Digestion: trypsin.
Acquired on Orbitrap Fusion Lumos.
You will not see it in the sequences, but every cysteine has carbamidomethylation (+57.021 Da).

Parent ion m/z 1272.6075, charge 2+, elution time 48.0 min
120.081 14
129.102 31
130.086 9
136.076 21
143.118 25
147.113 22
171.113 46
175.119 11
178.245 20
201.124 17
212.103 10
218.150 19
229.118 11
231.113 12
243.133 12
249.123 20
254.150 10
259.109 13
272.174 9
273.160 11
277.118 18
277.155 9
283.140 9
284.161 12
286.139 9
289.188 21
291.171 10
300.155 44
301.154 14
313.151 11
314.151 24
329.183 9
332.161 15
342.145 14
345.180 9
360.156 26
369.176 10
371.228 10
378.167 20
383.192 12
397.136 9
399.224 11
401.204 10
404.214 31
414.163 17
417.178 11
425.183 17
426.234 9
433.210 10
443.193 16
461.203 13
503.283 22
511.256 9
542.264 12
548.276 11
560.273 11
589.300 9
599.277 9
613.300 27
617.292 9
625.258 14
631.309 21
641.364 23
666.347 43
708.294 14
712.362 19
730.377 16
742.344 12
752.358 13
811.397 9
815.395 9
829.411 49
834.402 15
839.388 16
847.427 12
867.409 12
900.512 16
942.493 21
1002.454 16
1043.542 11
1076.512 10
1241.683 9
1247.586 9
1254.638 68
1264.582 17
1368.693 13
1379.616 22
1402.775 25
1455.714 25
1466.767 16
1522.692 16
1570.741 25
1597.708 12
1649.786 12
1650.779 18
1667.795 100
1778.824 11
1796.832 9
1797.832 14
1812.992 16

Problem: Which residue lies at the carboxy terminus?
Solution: It is lysine (K).

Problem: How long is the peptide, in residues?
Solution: A total of 23 residues.

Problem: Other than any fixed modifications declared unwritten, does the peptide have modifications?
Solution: Yes. Modification(s): deamidation on N10.

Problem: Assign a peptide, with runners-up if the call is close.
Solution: GIEFTTVEPN[Deamidated]SNPNTLYYVDAAK
Confidence in the match: 0.95

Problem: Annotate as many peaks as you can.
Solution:
ion	m/z
immonium F	120.081
y1-H2O+	129.102
y1-NH3+	130.086
immonium Y	136.076
a2+	143.118
y1+	147.113
b2+	171.113
y2-NH3+	201.124
int NP	212.103
y2+	218.150
int VE	229.118
int FT-H2O	231.113
int IE	243.133
int FT	249.123
int EF-H2O	259.109
int EF	277.118
int LY	277.155
int VDA	286.139
y3+	289.188
b3+	300.155
int PNT	313.151
int NTL	329.183
int EFT-H2O	360.156
int EFT	378.167
y4+	404.214
int PN[Deamidated]SN	414.163
int PNTL	426.234
y5+	503.283
b5+	548.276
int PNTLY	589.300
int PN[Deamidated]SNPN	625.258
b6-H2O+	631.309
y6+	666.347
b7-H2O+	730.377
int PNTLYY	752.358
y7-H2O+	811.397
y7+	829.411
y15++	834.402
y8+	942.493
y9+	1043.542
y11+	1254.638
y12+	1368.693
y13+	1455.714
y14+	1570.741
y15-H2O+	1649.786
y15-NH3+	1650.779
y15+	1667.795
y16-H2O+	1778.824
y16+	1796.832
y16+ 13C	1797.832

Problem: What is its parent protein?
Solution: Trypsin (CTM58_04345, A0A2M8TTV5), residues 774 to 796 (shared; other genes: 8).

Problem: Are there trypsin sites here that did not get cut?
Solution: The peptide contains none.

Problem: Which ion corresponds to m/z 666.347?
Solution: The peak at m/z 666.347 comes from y6+, that is, the last 6 residues (YVDAAK), charge 1+.